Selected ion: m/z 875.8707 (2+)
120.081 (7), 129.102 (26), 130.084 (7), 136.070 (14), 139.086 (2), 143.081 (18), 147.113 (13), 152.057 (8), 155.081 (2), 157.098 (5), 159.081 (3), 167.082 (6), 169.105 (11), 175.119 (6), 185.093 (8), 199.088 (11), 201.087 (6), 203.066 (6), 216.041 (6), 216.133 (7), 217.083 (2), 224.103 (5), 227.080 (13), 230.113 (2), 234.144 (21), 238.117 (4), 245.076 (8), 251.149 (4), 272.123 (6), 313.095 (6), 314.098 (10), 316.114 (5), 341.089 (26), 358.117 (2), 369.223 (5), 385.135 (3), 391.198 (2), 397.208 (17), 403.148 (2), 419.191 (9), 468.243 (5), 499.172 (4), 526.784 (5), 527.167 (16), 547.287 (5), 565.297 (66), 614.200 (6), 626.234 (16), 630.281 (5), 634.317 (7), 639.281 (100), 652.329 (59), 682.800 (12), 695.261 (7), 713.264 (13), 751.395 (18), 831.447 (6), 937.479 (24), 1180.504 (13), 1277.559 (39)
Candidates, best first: {"AAEDSPY[+79.9663]WVSPAYSK": "almost certain"}
PTMs: phosphorylation on Y7; Elemental formula: C77H108N17O28P; Bonds covered: 13 of 14; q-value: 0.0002; Organism: Homo sapiens; Observed mass: 1749.727 Da
Peak annotations:
y1-H2O 129.10
y1-NH3 130.08
b2 143.08
y1 147.11
internal-SP-CO 157.10
internal-SP-H2O 167.08
internal-SP 185.09
internal-AE 201.09
internal-DS 203.07
immonium Y(ph) 216.04
y2-H2O 216.13
internal-ED-CO 217.08
y2 234.14
internal-ED 245.08
b3 272.12
internal-PY[+79.9663]-CO 313.10
internal-AED 316.11
internal-PY[+79.9663] 341.09
y3 397.21
internal-AEDS 403.15
internal-SPAY 419.19
y4 468.24
internal-PY[+79.9663]W 527.17
y5-H2O 547.29
y5 565.30
internal-SPY[+79.9663]W 614.20
internal-PY[+79.9663]WV 626.23
y10-H2O^2 630.28
y6-H2O 634.32
y10^2 639.28
y6 652.33
y11^2 682.80
internal-PY[+79.9663]WVS 713.26
y7 751.40
y8 937.48
y9 1180.50
y10 1277.56

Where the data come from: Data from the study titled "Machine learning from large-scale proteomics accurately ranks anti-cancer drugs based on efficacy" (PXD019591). organism=Homo sapiens. Conditions of this sample: material: cancer cell line. enzyme=trypsin. Mass spectrometer used: Q Exactive Plus.